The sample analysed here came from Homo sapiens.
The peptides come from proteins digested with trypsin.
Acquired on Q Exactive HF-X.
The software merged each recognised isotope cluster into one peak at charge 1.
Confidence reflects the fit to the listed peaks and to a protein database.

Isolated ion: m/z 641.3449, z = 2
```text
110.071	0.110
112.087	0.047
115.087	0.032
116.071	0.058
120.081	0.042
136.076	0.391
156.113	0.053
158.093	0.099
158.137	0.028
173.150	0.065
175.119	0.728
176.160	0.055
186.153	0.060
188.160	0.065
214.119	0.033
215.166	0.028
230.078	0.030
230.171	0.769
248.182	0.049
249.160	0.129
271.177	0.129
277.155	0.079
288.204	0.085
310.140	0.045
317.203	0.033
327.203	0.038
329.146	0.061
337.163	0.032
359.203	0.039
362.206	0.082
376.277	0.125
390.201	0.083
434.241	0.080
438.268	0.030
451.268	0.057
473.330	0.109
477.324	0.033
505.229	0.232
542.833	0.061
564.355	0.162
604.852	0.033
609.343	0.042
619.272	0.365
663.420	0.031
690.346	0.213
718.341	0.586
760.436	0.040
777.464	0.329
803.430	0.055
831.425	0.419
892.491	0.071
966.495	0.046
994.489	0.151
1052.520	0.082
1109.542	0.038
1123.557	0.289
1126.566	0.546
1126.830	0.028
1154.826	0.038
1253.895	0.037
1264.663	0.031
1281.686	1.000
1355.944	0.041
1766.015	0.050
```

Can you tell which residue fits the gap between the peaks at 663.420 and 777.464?
The two peaks differ by 114.044; this matches asparagine (N), residue mass 114.043.

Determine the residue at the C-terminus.
Arginine, R.

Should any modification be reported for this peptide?
Yes. To report: a TMT 6/10/11-plex tag on the N-terminus, carbamidomethylation on C1 and deamidation on N2.

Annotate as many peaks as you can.
1281.69: precursor | 230.17: tag ion | 175.12: y1 | 718.34: b4 | 831.43: b5 | 136.08: Imm-Y | 619.27: b3 | 777.46: y6 | 505.23: b2 | 690.35: a4 | 564.36: y4 | 994.49: b6 | 271.18: y2-17 | 249.16: int(LY-28) | 158.09: y1-17 | 288.20: y2 | 390.20: b1 | 362.21: a1 | 434.24: y3-17 | 277.16: int(LY) | 892.49: y7 | 329.15: int(N[Deamidated]NV) | 451.27: y3 | 803.43: a5 | 112.09: Imm-R-17 | 966.50: a6 | 760.44: y6-17 | 327.20: int(NVL) | 214.12: int(NV) | 663.42: y5 | 230.08: int(N[Deamidated]N)

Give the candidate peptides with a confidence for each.
[TMT6plex]-C[Carbamidomethyl]N[Deamidated]NVLYIR
Match confidence: confident

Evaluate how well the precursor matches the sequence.
Compared with the calculated m/z (641.3448), the error amounts to +0.2 ppm.

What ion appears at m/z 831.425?
m/z 831.425 is identified as b5, representing the first 5 residues (CNNVL), charge 1+.

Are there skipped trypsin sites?
There are none.

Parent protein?
Small nuclear ribonucleoprotein F (SNRPF, P62306), residues 66 to 73.